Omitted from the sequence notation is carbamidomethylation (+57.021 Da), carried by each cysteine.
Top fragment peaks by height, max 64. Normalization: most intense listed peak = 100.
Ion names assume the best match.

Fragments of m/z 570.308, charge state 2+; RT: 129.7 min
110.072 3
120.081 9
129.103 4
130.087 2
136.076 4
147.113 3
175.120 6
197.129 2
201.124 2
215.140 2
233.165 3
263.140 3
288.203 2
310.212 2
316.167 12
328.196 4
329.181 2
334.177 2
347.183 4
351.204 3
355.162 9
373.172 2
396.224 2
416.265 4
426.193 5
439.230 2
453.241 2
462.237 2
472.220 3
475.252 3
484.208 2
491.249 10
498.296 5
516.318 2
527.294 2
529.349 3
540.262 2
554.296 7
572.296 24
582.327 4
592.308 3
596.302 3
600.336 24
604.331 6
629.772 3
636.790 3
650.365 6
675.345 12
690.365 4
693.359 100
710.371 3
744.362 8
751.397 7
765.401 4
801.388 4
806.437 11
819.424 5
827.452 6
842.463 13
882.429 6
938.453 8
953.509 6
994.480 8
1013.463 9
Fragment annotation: 147.113 -> y1, 351.204 -> y3, 596.302 -> y6, 693.359 -> y7, 347.183 -> y7++, 806.437 -> y8, 953.509 -> y9, 334.177 -> b3, 129.103 -> y1-H2O, 130.087 -> y1-NH3, 675.345 -> y7-H2O, 316.167 -> b3-H2O, 120.081 -> immonium F
Match: VSFLPGTSFGK - very high, 99%
Calculated monoisotopic mass: 1138.6023 Da | Neutral mass: 1138.601 Da

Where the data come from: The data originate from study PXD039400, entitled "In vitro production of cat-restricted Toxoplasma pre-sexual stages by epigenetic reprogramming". The study covers Homo sapiens and Toxoplasma gondii RH. Experimental condition: strain: RH AP2XII-1 mAID / AP2XI-2 mAID; material: infected human foreskin fibroblast cells; genotype: AP2XII-1 and AP2XI-2 conditional double knockdown (auxin-inducible degron); treatment: indole-3-acetic acid (AP2 depletion); time: 48 h; medium: DMEM with 10% fetal bovine serum. Digestion protease: trypsin. Spectra were acquired on Q Exactive HF.